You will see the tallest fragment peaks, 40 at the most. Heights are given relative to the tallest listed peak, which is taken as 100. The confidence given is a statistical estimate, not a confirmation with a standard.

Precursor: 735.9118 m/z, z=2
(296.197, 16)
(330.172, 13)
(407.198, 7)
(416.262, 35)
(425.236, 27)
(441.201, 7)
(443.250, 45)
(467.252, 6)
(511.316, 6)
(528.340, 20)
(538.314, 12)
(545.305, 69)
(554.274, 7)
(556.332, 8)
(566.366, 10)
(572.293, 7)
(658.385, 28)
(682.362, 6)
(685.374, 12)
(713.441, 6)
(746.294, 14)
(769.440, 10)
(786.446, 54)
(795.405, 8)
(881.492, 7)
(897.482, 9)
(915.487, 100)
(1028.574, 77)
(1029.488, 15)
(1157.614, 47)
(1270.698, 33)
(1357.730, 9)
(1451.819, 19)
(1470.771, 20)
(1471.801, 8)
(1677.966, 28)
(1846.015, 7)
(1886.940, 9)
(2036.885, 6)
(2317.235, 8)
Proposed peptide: LSLEIEQLELQR (99%)
Mods: none; Backbone bonds with an ion: 9 of 11; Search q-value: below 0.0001; From protein: C4b-binding protein alpha chain (C4BPA, P04003); Residues: 574-585; Taxon: Homo sapiens
Ion assignments: 296.20 (b3-H2O), 416.26 (y3), 425.24 (b4-H2O), 443.25 (b4), 528.34 (a5), 545.31 (y4), 556.33 (b5), 658.39 (y5), 685.37 (b6), 786.45 (y6), 897.48 (y7-H2O), 915.49 (y7), 1028.57 (y8), 1157.61 (y9), 1270.70 (y10), 1357.73 (y11)

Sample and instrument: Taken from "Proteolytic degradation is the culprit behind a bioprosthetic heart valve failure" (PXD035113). Organism(s): Homo sapiens. Protease used: trypsin. Instrument | maXis.